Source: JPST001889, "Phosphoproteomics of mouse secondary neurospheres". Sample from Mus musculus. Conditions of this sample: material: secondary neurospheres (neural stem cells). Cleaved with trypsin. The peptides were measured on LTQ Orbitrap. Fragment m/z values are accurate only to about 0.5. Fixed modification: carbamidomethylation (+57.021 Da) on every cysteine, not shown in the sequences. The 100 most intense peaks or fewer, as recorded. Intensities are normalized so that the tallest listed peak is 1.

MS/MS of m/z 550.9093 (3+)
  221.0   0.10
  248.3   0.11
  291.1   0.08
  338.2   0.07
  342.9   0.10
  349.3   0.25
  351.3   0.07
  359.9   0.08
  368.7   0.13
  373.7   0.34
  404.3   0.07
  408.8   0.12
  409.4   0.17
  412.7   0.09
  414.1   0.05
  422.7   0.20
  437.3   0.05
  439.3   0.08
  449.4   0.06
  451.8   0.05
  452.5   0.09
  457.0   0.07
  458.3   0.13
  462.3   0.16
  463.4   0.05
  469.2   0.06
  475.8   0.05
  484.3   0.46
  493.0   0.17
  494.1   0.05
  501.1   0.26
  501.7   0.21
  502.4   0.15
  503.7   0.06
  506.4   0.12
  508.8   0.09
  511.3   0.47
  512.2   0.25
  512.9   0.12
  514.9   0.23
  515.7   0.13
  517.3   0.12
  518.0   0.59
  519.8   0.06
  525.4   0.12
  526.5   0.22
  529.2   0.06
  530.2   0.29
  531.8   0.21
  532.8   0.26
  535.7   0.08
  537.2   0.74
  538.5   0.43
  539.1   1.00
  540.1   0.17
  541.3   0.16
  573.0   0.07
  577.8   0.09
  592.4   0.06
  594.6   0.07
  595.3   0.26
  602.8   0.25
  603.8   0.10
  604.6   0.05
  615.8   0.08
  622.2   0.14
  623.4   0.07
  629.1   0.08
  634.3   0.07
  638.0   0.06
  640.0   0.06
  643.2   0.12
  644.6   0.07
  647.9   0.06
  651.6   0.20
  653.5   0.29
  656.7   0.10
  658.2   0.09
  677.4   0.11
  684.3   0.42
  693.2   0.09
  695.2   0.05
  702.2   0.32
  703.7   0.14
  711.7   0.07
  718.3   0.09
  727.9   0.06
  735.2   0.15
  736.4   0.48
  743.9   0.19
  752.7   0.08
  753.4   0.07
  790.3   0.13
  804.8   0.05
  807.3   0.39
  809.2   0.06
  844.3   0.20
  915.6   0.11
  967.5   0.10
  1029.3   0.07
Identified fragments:
248.3 y2 +TK
349.3 y3 +T
462.3 y4 +L
622.2 y5 +C
736.4 y6 +N
368.7 y6^2+
807.3 y7 +A
404.3 y7^2+
967.5 y8 +C
484.3 y8^2+
537.2 b5
684.3 b6 +F
342.9 b6^2+
844.3 b7 +C
422.7 b7^2+
458.3 b8^2+ +A
595.3 b10^2+ +NC
702.2 b12^2+ +LT
718.3 y6-18
790.3 y7-17
439.3 b5-98
373.7 b7-98^2+
409.4 b8-98^2+
602.8 b11-98^2+
653.5 b12-98^2+
743.9 b13-18^2+
518.0 precursor-98^3+
463.4 y4 13C
623.4 y5 13C
Assignment: RGS(+79.97)GVFCANCLTTK, 99%
Theoretical neutral mass: 1649.7055 Da
Mass error: +0.3 ppm
Intensity explained: 43%
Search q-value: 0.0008
Source protein: Zinc finger transcription factor Trps1 (Trps1, Q925H1)
Precursor neutral mass: 1649.706 Da
Order taken from the database: R1-V5, T13-K14